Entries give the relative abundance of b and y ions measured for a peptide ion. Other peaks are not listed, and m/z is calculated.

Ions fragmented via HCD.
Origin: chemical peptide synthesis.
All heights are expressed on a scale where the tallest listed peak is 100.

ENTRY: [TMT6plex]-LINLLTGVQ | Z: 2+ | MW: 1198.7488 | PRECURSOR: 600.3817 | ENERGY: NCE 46
m/z, Abund %, ion
147.076, 37, y1
246.145, 2, y2
343.254, 30, b1
456.338, 25, b2
570.381, 100, b3
683.465, 49, b4
796.549, 11, b5
897.597, 4, b6
954.619, 2, b7
//

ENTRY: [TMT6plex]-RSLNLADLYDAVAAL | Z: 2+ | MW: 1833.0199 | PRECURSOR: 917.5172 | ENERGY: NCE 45
m/z, Abund %, ion
132.102, 4, y1
203.139, 3, y2
386.271, 3, b1
500.293, 100, b7++
556.835, 10, b8++
586.387, 1, b3
638.367, 4, b9++
695.880, 25, b10++
700.430, 5, b4
731.399, 1, b11++
813.514, 3, b5
884.552, 3, b6
999.578, 24, b7
1112.662, 2, b8
1390.753, 6, b10
//

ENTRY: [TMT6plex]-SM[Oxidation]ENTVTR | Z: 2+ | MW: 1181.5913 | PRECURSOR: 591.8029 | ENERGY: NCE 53
m/z, Abund %, ion
175.119, 100, y1
276.167, 17, y2
317.202, 34, b1
375.235, 26, y3
464.238, 9, b2
476.283, 10, y4
590.326, 20, y5
707.323, 4, b4
719.368, 15, y6
//